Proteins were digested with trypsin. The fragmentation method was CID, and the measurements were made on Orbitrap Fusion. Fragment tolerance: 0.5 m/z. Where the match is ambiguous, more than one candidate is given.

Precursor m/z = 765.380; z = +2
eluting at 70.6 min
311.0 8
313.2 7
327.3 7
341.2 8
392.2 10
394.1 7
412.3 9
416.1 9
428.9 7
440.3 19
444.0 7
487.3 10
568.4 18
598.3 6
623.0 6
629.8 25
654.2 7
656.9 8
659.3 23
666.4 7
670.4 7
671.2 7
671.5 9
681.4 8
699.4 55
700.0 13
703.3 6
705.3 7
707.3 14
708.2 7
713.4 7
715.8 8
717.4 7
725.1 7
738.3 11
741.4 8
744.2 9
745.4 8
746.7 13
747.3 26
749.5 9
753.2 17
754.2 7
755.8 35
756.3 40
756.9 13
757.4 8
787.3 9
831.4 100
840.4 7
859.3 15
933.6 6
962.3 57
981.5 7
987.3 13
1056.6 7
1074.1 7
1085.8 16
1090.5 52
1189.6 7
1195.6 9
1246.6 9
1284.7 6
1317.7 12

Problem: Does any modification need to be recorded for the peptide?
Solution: No, none.

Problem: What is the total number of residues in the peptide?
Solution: It contains 14 residues.

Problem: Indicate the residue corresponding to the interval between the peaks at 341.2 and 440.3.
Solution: The gap amounts to 99.1; the matching residue is valine (V) at residue mass 99.1.

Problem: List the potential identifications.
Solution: VLAGVQMPESEVDR
Chance of being right: 99%
Could also be: n/a

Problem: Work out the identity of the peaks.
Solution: 831.4 -> y7; 962.3 -> y8; 699.4 -> b7; 1090.5 -> y9; 756.3 -> precursor-H2O++; 659.3 -> y12++; 440.3 -> b5; 568.4 -> b6; 1317.7 -> y12; 412.3 -> a5; 1246.6 -> y11; 681.4 -> b7-H2O; 341.2 -> b4; 1189.6 -> y10; 313.2 -> a4; 717.4 -> y6-NH3

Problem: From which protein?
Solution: Threonine dehydratase (AB1Y20_008456, A0AB34IQD1), residues 550 to 563.